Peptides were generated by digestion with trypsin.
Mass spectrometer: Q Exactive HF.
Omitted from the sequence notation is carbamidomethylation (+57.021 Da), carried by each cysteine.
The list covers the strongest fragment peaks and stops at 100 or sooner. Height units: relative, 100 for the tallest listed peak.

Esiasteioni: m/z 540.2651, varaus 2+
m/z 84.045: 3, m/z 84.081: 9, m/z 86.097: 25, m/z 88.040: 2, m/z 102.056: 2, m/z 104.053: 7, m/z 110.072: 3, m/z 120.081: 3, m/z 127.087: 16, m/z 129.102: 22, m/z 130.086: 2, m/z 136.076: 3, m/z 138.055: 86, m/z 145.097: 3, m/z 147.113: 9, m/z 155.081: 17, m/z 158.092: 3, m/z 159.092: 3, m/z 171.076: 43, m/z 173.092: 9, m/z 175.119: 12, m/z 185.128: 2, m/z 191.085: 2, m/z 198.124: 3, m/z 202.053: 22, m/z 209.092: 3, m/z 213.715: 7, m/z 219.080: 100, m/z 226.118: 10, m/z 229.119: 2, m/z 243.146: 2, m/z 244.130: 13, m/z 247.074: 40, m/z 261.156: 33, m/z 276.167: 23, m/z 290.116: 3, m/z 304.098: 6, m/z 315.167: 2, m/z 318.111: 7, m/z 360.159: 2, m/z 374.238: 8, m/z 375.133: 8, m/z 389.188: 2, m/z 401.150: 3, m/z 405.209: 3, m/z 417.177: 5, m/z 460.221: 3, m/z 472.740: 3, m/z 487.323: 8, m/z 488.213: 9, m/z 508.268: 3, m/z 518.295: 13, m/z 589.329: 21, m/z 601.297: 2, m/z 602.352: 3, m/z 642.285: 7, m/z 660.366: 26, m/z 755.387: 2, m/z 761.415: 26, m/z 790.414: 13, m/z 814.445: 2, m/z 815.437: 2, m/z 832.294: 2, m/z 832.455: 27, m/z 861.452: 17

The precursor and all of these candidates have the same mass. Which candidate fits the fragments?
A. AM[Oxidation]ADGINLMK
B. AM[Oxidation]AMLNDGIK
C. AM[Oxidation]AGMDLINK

Answer C: AM[Oxidation]AGMDLINK. Ion matches (b and y): 5 for A, 5 for B and 9 for C.

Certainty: 0.99
Interpreted peaks: 219.080 b2 | 261.156 y2 | 86.097 L/I immonium | 129.102 y1-18 | 155.081 b2-64 | 861.452 y8 | 244.130 y2-17 | 790.414 y7 | 226.118 b3-64 | 84.081 K-17 immonium | 147.113 y1 | 374.238 y3 | 487.323 y4 | 375.133 AGMD internal | 104.053 M immonium | 304.098 GMD internal | 417.177 GMDL internal | 290.116 b3 | 508.268 parent-64^2+ | 602.352 y5 | 88.040 D immonium | 130.086 y1-17 | 191.085 a2 | 360.159 MDL internal | 243.146 y2-18